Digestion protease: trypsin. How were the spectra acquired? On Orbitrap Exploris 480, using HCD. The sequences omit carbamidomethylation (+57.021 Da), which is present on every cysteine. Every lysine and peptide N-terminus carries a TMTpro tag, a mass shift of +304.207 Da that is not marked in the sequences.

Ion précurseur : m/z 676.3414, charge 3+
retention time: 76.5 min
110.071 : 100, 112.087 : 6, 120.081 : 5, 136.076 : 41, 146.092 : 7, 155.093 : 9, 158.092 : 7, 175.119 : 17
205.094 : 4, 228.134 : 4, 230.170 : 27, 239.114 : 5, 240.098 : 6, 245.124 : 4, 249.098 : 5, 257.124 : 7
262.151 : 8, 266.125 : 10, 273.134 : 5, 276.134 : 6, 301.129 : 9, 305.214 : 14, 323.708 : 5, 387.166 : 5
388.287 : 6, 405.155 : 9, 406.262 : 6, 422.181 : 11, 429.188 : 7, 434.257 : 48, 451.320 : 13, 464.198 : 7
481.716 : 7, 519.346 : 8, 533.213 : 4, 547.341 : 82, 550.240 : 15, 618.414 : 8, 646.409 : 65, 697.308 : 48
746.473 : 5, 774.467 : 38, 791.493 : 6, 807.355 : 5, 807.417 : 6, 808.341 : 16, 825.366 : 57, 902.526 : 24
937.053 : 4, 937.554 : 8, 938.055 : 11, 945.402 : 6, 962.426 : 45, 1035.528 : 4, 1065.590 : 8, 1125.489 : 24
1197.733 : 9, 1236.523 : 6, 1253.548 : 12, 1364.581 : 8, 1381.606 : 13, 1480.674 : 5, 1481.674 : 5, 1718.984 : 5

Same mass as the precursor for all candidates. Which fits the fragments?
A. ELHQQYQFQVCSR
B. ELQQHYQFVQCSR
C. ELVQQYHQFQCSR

ELVQQYHQFQCSR, listed as C.

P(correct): 99%
Explained peaks: [(175.119, "y1 +R"), (262.151, "y2 +S"), (422.181, "y3 +C"), (550.240, "y4 +Q"), (697.308, "y5 +F"), (825.366, "y6 +Q"), (962.426, "y7 +H"), (481.716, "y7(2+)"), (1125.489, "y8 +Y"), (1253.548, "y9 +Q"), (1381.606, "y10 +Q"), (1480.674, "y11 +V"), (434.257, "b1 +E"), (547.341, "b2 +L"), (646.409, "b3 +V"), (774.467, "b4 +Q"), (902.526, "b5 +Q"), (1065.590, "b6 +Y"), (158.092, "y1-NH3"), (245.124, "y2-NH3"), (405.155, "y3-NH3"), (533.213, "y4-NH3"), (807.355, "y6-H2O"), (808.341, "y6-NH3"), (945.402, "y7-NH3"), (1236.523, "y9-NH3"), (1364.581, "y10-NH3"), (406.262, "a1"), (519.346, "a2"), (618.414, "a3"), (746.473, "a4"), (228.134, "int. VQ"), (257.124, "int. QQ"), (266.125, "int. HQ"), (273.134, "int. YH-CO"), (276.134, "int. QF"), (301.129, "int. YH"), (429.188, "int. QYH"), (110.071, "immonium H"), (112.087, "immonium R-NH3"), (120.081, "immonium F"), (136.076, "immonium Y"), (305.214, "tag ion"), (1481.674, "y11+i")]